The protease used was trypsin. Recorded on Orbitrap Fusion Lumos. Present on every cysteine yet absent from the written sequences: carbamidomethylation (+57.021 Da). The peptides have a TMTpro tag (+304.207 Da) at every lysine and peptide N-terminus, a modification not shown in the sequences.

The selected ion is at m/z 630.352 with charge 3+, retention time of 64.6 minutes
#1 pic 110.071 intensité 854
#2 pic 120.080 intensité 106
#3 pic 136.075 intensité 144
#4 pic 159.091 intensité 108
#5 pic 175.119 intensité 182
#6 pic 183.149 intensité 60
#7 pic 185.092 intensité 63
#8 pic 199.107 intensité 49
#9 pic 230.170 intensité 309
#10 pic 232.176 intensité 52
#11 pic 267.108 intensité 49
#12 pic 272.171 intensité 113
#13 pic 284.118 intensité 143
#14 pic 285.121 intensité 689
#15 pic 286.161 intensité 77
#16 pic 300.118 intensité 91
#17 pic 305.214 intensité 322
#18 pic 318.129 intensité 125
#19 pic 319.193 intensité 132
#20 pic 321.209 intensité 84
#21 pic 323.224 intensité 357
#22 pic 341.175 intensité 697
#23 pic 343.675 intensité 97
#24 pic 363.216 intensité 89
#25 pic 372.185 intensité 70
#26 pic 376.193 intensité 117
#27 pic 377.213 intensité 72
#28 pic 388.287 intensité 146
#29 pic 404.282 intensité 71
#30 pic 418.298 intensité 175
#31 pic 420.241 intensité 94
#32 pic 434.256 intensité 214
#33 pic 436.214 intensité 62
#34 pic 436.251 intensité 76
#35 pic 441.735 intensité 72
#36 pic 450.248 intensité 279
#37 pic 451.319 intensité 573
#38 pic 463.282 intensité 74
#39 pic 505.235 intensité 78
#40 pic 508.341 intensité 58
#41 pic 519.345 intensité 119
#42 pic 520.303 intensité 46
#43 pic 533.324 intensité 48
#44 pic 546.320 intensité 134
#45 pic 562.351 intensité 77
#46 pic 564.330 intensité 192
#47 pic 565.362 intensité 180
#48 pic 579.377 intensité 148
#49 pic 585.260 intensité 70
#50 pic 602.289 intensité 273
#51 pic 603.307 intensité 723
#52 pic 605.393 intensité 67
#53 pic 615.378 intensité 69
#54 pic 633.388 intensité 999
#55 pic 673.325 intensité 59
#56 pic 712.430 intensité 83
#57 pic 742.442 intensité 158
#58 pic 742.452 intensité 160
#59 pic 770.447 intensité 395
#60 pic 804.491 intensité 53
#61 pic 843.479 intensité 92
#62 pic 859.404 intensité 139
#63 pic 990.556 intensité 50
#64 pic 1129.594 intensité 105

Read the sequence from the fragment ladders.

The precursor at m/z 630.352, charge 3+, has a neutral mass of 1888.034 Da.

From the C-terminus, the y series, with water plus one proton (19.018) as its origin:
y1 451.319: +432.301 = K(+304.21)
y2 579.377: +128.058 = Q
y3 742.442: +163.065 = Y
y5 990.556: +248.114 = possibly F + T
Step from the last y ion to MH+: 898.49 = a gap that this step does not resolve

The b ions, taken from the N-terminus, build up from a proton (1.007):
b1 418.298: +417.291 = L/I with the terminal +304.21
b2 519.345: +101.047 = T
b3 633.388: +114.043 = N
b4 770.447: +137.059 = H

b 770.447 plus y 990.556 differs from the neutral mass plus two protons by 129.05 = E

That gives LTNHE[gap 248.114]YQK; these steps do not settle the rest. Any L could be I.

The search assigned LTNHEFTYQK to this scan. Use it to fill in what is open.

- FT: calculated 248.116, observed 248.114
Peptide mass: 1888.034 Da (calculated).

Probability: 99%
Ions assigned: 110.071 (immonium H), 120.080 (immonium F), 136.075 (immonium Y), 305.214 (tag ion), 377.213 (b4-NH3^2), 418.298 (b1), 441.735 (b5-NH3^2), 450.248 (b5^2), 451.319 (y1), 519.345 (b2), 562.351 (y2-NH3), 579.377 (y2), 605.393 (a3), 615.378 (b3-H2O), 633.388 (b3), 742.442 (y3), 742.452 (a4), 770.447 (b4), 990.556 (y5), 1129.594 (b7-H2O)